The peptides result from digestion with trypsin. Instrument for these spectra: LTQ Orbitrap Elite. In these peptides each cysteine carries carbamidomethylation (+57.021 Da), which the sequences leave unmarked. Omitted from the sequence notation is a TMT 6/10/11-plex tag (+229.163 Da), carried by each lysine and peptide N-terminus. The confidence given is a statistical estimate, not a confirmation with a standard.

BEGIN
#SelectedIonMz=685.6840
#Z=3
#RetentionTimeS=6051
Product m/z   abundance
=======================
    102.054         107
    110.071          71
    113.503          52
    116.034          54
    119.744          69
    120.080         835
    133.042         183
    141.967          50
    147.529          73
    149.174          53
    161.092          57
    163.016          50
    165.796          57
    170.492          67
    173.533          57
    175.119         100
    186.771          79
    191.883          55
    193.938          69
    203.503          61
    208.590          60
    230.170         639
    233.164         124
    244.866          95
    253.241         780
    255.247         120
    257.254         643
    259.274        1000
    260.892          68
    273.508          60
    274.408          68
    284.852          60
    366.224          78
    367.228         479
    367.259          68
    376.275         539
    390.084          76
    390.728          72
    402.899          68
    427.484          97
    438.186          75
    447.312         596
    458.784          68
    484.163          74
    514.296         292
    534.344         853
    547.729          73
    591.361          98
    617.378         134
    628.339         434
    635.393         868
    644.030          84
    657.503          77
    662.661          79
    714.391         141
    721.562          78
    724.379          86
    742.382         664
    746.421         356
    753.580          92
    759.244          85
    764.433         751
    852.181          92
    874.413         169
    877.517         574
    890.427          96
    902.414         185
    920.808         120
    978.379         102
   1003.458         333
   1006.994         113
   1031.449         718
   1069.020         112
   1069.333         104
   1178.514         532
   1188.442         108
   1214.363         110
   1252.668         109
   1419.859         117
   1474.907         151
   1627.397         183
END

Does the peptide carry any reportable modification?
Nope.

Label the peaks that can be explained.
376.28 -> y1; 447.31 -> y2; 534.34 -> y3; 635.39 -> y4; 764.43 -> y5; 877.52 -> y6; 367.23 -> b1; 514.30 -> b2; 628.34 -> b3; 742.38 -> b4; 902.41 -> b5; 1031.45 -> b6; 1178.51 -> b7; 617.38 -> y4-H2O; 746.42 -> y5-H2O; 714.39 -> a4; 874.41 -> a5; 1003.46 -> a6; 102.05 -> imm. E; 110.07 -> imm. H; 120.08 -> imm. F; 133.04 -> imm. C(cam); 230.17 -> whole tag

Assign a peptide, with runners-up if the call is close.
HFNNCEFLETSAK
Reliability: 0.99